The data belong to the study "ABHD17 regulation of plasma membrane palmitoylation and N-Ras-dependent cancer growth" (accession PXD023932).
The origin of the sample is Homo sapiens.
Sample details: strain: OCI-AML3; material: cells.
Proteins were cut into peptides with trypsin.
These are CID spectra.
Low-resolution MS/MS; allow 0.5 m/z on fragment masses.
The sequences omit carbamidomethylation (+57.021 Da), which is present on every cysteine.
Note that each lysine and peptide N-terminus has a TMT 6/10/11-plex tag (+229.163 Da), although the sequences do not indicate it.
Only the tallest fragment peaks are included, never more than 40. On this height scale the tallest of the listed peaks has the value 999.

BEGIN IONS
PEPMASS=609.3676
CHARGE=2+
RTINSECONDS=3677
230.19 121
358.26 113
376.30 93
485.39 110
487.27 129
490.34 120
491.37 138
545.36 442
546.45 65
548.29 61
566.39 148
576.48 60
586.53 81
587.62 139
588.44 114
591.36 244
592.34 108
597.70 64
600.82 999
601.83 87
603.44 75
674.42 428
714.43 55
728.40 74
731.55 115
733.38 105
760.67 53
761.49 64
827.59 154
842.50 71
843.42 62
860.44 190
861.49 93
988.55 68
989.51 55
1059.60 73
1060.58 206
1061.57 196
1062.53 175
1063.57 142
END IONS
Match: QENIAGK (good)
Modifications: only the fixed ones | Chemical formula: C47[13C]8H94N12[15N]2O16 | Precursor mass error: +2.1 ppm | Backbone bonds with an ion: 3 of 6 | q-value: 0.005 | From protein: Isoform 2 of B-cell lymphoma/leukemia 11B (BCL11B, Q9C0K0-2) | Residues: 138-144 | Neutral mass: 1216.721 Da
Peak annotations:
y1 +K: 376.30
y5: 731.55
y6 +E: 860.44
b1 +Q: 358.26
b2 +E: 487.27
precursor-H2O 2+: 600.82
y6 M+1: 861.49